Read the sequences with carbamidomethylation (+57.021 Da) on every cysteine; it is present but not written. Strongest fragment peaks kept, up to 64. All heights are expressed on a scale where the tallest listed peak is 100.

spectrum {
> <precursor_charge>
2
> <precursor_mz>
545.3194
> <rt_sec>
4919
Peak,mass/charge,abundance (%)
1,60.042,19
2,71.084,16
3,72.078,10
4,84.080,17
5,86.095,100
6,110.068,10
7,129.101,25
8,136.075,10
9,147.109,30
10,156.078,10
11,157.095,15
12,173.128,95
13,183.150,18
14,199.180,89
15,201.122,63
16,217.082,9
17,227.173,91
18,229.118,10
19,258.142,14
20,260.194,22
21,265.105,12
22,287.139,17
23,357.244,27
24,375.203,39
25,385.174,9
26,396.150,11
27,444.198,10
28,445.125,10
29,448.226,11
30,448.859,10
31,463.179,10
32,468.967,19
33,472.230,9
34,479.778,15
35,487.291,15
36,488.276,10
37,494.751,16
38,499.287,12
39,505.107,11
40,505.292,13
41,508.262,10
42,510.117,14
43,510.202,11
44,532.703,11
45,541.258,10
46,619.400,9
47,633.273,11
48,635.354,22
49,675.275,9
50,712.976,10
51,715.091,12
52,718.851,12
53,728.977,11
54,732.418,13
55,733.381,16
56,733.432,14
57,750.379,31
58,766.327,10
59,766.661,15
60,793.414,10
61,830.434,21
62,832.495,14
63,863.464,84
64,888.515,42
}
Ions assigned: 375.203 [y3 +AER] | 488.276 [y4 +I] | 635.354 [y5 +F] | 750.379 [y6 +D] | 863.464 [y7 +I] | 227.173 [b2 +LI] | 287.139 [y2-NH3] | 479.778 [y8-H2O^2] | 199.180 [a2] | 86.095 [imm(L/I)]
Suggested sequence: LIIDFIAER (high, 99%)
Modified residues: none
Chemical formula: C51H84N12O14
Calculated monoisotopic mass: 1088.6230 Da
Backbone bonds with an ion: 5 of 8
Measured neutral mass: 1088.624 Da

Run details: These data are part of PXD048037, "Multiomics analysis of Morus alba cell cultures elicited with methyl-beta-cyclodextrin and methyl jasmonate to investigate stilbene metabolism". organism=Morus alba. The sample: material: suspension culture cells; extract: total protein, phenol extraction, tryptic digest. The enzyme used for digestion was trypsin. The peptide ions were fragmented by CID; the mass spectrometer was 6550 iFunnel Q-TOF LC/MS.